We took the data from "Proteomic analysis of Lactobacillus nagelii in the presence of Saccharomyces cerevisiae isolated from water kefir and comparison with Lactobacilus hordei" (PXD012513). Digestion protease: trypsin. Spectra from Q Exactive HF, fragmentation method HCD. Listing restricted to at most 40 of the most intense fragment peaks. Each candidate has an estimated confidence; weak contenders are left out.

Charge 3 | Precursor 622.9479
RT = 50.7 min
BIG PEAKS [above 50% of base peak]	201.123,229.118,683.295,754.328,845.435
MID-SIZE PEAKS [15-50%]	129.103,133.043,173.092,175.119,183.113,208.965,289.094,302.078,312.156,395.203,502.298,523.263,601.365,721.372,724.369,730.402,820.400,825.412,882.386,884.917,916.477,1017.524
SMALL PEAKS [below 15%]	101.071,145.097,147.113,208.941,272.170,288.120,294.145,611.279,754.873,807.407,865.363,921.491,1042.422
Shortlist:
1) KYMTSLTC(+57.02)QAC(+57.02)QGYR: 99%
PTMs: carbamidomethylation on C8 and carbamidomethylation on C11
Explained intensity: 35%
Cleavages seen: 9 of 14
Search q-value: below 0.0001
From protein: UvrABC system protein A (uvrA, A0A3Q8C8Y0)
Protein positions: 399-413
Species: Liquorilactobacillus hordei
Precursor neutral mass: 1865.822 Da
Residues whose order the peaks leave open: K1-S5, G13-Y14
Marked peaks:
Imm-Q: 101.071
Imm-C(cam): 133.043
y1: 175.119
y3: 395.203
y4: 523.263
b5: 611.279
y5: 683.295
b6: 724.369
y6: 754.328
b7-H2O: 807.407
b7: 825.412
y7-NH3: 865.363
y7: 882.386
y8: 1042.422
Likely co-fragmented peptide: EVTADEVNAAVK/2 at m/z 623.32, with y1 147.113, b2 229.118, y5 502.298, y6 601.365, y8 845.435, y9 916.477, y10 1017.524